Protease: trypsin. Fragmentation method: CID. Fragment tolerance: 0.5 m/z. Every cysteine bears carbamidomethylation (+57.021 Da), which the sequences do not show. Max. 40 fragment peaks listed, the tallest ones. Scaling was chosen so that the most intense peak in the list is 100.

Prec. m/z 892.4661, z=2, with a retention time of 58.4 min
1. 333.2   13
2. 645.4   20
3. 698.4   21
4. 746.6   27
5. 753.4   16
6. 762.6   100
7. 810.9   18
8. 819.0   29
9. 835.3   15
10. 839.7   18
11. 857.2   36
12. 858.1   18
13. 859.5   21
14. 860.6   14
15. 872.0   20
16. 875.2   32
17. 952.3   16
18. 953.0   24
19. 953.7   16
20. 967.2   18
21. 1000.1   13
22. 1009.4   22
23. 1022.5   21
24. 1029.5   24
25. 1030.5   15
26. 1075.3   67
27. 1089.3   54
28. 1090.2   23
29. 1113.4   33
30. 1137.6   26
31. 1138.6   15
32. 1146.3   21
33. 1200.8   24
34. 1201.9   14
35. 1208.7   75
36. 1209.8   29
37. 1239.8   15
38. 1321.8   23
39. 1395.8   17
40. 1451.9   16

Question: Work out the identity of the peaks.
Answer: 333.2 y3 | 645.4 y6 | 746.6 y7 | 753.4 y14²⁺ | 762.6 b7 | 810.9 y15²⁺ | 859.5 y8 | 860.6 y8 M+1 | 1022.5 y9 | 1137.6 y10 | 1138.6 y10 M+1 | 1208.7 y11 | 1209.8 y11 M+1 | 1321.8 y12 | 1451.9 b13

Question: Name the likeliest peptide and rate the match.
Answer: YDALIADYLTNVVGEK
Match confidence: 0.90
Competing matches: none

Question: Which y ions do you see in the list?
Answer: y3, y6, y7, y8, y9, y10, y11, y12, y14 and y15.

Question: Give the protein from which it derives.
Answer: Bifunctional purine biosynthesis protein PurH (purH, P12048), residues 183 to 198.